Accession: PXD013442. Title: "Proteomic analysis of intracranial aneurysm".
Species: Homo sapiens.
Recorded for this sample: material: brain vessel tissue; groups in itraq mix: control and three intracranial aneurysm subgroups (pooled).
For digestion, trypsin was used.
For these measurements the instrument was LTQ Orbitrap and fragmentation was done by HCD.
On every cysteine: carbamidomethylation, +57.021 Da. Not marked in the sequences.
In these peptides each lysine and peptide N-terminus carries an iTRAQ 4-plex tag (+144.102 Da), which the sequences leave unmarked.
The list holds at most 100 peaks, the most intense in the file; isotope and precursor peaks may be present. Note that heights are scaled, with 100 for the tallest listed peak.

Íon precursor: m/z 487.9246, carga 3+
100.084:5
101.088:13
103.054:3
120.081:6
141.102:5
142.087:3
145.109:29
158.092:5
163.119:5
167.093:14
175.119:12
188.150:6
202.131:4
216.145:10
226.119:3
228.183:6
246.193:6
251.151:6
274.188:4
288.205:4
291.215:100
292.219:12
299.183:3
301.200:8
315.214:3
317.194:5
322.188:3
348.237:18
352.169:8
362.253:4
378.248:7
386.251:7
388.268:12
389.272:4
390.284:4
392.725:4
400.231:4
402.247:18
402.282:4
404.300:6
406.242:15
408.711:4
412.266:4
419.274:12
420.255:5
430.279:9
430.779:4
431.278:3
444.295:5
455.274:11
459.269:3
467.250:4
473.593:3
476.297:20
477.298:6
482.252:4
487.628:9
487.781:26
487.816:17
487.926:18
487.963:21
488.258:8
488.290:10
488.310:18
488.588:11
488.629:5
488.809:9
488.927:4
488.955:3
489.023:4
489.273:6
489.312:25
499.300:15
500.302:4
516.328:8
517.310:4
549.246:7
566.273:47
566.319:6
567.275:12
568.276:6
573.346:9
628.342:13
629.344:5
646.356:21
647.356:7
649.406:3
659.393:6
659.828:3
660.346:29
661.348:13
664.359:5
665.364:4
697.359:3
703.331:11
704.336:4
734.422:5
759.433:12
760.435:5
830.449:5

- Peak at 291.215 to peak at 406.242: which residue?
  Here the gap is 115.027, a match for aspartate (D) with its residue mass of 115.027.

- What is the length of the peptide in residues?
  The peptide has 10 residues.

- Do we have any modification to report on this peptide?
  No, there is none to report.

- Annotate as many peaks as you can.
  291.22: y1 | 406.24: y2 | 566.27: y3 | 703.33: y4 | 352.17: y4²⁺ | 408.71: y5²⁺ | 216.15: b1 | 317.19: b2 | 430.28: b3 | 517.31: b4 | 646.36: b5 | 759.43: b6 | 274.19: y1-NH3 | 549.25: y3-NH3 | 299.18: b2-H2O | 412.27: b3-H2O | 499.30: b4-H2O | 628.34: b5-H2O | 188.15: a1 | 402.28: a3 | 489.31: a4 | 482.25: p-NH3³⁺ | 487.93: p³⁺ | 251.15: internal LH | 145.11: intact tag | 292.22: y1 isotope | 431.28: b3 isotope | 488.26: p³⁺ isotope | 488.59: p³⁺ 2nd isotope | 488.93: p³⁺ 3rd isotope | 500.30: b4-H2O isotope | 567.28: y3 isotope | 568.28: y3 2nd isotope | 629.34: b5-H2O isotope | 647.36: b5 isotope | 704.34: y4 isotope | 760.44: b6 isotope

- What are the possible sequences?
    ATLSELHCDK, probability 0.99

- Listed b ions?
  b1, b2, b3, b4, b5 and b6.